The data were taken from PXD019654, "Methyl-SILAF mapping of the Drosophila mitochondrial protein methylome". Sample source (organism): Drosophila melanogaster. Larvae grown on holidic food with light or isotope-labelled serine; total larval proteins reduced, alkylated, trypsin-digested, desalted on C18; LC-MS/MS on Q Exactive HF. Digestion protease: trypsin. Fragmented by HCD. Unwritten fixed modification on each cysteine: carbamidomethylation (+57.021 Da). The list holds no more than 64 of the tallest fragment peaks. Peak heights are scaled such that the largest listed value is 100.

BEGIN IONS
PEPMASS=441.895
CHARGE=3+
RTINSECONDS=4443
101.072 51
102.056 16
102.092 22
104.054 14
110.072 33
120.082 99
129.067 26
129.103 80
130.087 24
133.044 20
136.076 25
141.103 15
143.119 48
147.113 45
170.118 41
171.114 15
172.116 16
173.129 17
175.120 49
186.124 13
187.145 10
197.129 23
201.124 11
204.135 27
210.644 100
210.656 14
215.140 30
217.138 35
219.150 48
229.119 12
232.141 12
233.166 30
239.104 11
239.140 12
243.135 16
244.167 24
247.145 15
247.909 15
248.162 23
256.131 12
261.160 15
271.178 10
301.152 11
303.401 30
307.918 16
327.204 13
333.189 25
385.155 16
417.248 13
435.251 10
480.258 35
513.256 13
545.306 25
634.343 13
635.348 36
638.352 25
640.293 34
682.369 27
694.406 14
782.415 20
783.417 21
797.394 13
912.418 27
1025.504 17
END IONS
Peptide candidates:
  GAGILDDHQIER, 0.99
Matched intensity: 19% | Measured neutral mass: 1322.663 Da | Peptide ends: one end was not made by the enzyme
Fragment ions: a2 101.072, imm. E 102.056, imm. H 110.072, b2 129.067, y1 175.120, y3 417.248, y8++ 513.256, y4 545.306, y5 682.369, y6 797.394, y7 912.418, y8 1025.504